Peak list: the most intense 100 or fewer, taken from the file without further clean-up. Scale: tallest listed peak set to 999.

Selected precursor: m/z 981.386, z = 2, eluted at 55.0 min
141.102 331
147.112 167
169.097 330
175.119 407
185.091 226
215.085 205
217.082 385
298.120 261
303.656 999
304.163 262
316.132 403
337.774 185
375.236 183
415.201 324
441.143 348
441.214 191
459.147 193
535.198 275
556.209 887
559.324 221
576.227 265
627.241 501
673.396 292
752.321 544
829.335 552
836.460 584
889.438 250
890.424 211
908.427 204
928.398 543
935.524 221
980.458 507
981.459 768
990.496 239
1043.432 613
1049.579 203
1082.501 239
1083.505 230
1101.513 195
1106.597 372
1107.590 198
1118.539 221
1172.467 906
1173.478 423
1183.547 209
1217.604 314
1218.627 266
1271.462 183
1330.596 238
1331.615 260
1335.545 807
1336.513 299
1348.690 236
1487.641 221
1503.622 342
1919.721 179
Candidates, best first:
  C(pyrocam)VTDPAYEDVNNC(cam)HER (prob. 70%)
Peak labels:
internal-PA-28: 141.102
internal-PA: 169.097
y_1: 175.119
a_2: 215.085
internal-TD: 217.082
y_2: 304.163
a_3: 316.132
b_4-18: 441.143
y_3: 441.214
b_4: 459.147
b_5: 556.209
internal-PAYED: 576.227
b_6: 627.241
y_12(2+): 752.321
y_6: 829.335
y_7: 928.398
y_8: 1043.432
y_9: 1172.467
y_9 iso1: 1173.478
y_10: 1335.545
y_12: 1503.622

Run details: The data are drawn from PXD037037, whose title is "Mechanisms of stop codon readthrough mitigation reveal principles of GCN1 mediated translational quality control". The study covers Caenorhabditis elegans and Homo sapiens. Digestion enzyme: trypsin. Recorded with HCD fragmentation (instrument: Q Exactive HF).